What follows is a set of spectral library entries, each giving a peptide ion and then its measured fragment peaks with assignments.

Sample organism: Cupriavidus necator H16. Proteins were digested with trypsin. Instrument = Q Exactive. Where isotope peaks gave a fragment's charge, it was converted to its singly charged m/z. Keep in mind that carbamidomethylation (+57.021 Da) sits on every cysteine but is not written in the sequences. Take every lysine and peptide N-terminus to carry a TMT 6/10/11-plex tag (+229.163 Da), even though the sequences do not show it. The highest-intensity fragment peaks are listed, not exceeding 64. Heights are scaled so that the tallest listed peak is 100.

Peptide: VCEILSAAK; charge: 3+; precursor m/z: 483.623
101.072/4  102.056/12 [immonium E]
104.054/4  110.072/22
112.088/5  115.087/5
120.082/30  136.077/10
141.103/4  143.119/5
156.066/4  158.093/6
159.077/9 [SA internal]  159.093/11
165.078/4  169.098/4
173.130/4 [LS-CO internal]  173.151/7
175.120/16  183.114/5 [LS-H2O internal]
186.154/4  197.129/5
201.125/5 [LS internal]  214.156/4
230.171/53 [whole tag]  240.661/4
273.214/4  288.204/7
291.189/5  301.209/7
301.245/7 [a_1]  306.944/4
315.261/6  329.239/18 [b_1]
343.256/14  358.230/20
376.278/59 [y_1]  386.261/4
398.261/5  428.233/4
443.320/7  447.315/58 [y_2]
461.274/4 [a_2]  471.316/13
480.316/5  489.272/25 [b_2]
489.359/4  490.321/7
518.352/22 [y_3]  527.306/4
563.354/6  590.319/25 [a_3]
598.318/4  605.384/45 [y_4]
618.314/100 [b_3]  636.393/4
639.404/4  648.443/8
685.391/4  703.403/17 [a_4]
718.468/9 [y_5]  731.398/43 [b_4]
844.482/6 [b_5]  913.502/8 [b_6-H2O]
Confidence: 0.99

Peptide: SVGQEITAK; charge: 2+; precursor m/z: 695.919
101.072/10 [immonium Q]  102.056/5 [immonium E]
110.072/7  112.088/4
115.088/5  120.082/5
136.077/10  141.103/5
143.119/7  155.127/5
158.093/6  159.114/5
167.094/5  169.098/5
173.151/14  175.120/24
186.154/10  187.109/6
210.125/8  228.136/7
230.171/100 [whole tag]  273.214/4
274.141/5  287.194/5
288.205/18  315.261/6
317.204/19 [b_1]  343.256/9
344.217/5  345.177/5
376.278/46 [y_1]  388.278/7 [a_2]
416.272/9 [b_2]  431.247/14
447.314/12 [y_2]  471.314/4
472.263/5  473.291/5 [b_3]
489.361/6  502.321/9
530.315/11  534.342/4
548.321/7  548.358/13 [y_3]
601.351/5 [b_4]  661.437/7 [y_4]
686.904/7 [p-H2O++]  687.413/7 [p-NH3++]
702.388/5  730.394/18 [b_5]
759.449/12  790.478/5 [y_5]
843.468/7 [b_6]  888.632/6
901.488/5  918.534/4 [y_6]
944.523/4 [b_7]  975.552/11 [y_7]
1074.618/6 [y_8]  1161.649/7
1218.674/4  1227.559/6
1233.698/7  1235.689/59
Confidence: 0.99

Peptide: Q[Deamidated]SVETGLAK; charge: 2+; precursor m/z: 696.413
102.056/3 [immonium E]  110.072/4
120.082/2  136.077/2
147.078/2  167.094/17
173.151/6  175.120/4
186.154/4  187.109/2
199.072/1  215.104/2
230.172/39 [whole tag]  243.100/3
243.136/1  260.126/2
301.246/2  304.117/1
329.242/4  331.220/5 [a_1]
359.215/9 [b_1]  376.278/15 [y_1]
428.310/3  447.316/8 [y_2]
455.256/4  517.320/3 [a_3]
545.316/4 [b_3]  560.399/2 [y_3]
586.380/1  595.836/4
617.421/5 [y_4]  628.437/2
645.465/5  646.362/2 [a_4]
674.356/6 [b_4]  715.421/3
716.425/6  718.470/6 [y_5]
775.408/2 [b_5]  832.428/4 [b_6]
845.546/5  847.512/5 [y_6]
882.512/2  891.488/7
910.507/9  917.523/2 [a_7]
945.512/4 [b_7]  946.593/2
972.505/2  1016.550/3 [b_8]
1033.617/4 [y_8]  1073.571/2
1087.669/5  1130.616/2
1162.657/4  1175.645/8
1202.614/4  1216.716/3
1219.689/4  1237.702/32
1285.737/7  1329.762/14
1373.816/5  1391.821/100 [p]
Confidence: 0.99